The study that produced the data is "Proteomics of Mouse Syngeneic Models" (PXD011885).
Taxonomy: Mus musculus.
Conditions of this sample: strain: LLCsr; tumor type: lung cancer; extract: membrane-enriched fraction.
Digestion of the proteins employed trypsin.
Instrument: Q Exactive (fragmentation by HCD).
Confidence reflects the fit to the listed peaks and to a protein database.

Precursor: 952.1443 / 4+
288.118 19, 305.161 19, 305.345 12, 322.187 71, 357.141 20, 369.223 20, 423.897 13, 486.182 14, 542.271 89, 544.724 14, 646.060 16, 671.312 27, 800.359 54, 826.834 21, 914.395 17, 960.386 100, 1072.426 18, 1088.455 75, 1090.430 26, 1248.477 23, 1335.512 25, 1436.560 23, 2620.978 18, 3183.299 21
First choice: SEASESPC(+57.02)LEC(+57.02)PEHTLPSTEGATSC(+57.02)QC(+57.02)EEGYFR
Certainty: very likely
PTMs: carbamidomethylation on C8, carbamidomethylation on C11, carbamidomethylation on C25 and carbamidomethylation on C27; Chemical formula: C154H233N43O62S4; Mass error: +5.2 ppm; Share of listed intensity explained: 84%; Bonds covered: 13 of 32; Taxon: Mus musculus; Order not shown by the fragments: S1-A3, S4-S6, P7-E10, C11-L16, P17-A22, G30-Y31, F32-R33
Fragment matches:
288.118 19 = b3, 305.161 19 = y2-NH3, 305.345 12 = ?, 322.187 71 = y2, 357.141 20 = b4-H2O, 369.223 20 = ?, 423.897 13 = ?, 486.182 14 = b5-H2O, 542.271 89 = y4, 544.724 14 = y8 2+, 646.060 16 = ?, 671.312 27 = y5, 800.359 54 = y6, 826.834 21 = ?, 914.395 17 = b16 2+, 960.386 100 = y7, 1072.426 18 = y27 3+, 1088.455 75 = y8, 1090.430 26 = b10, 1248.477 23 = y9, 1335.512 25 = y10, 1436.560 23 = y11, 2620.978 18 = ?, 3183.299 21 = ?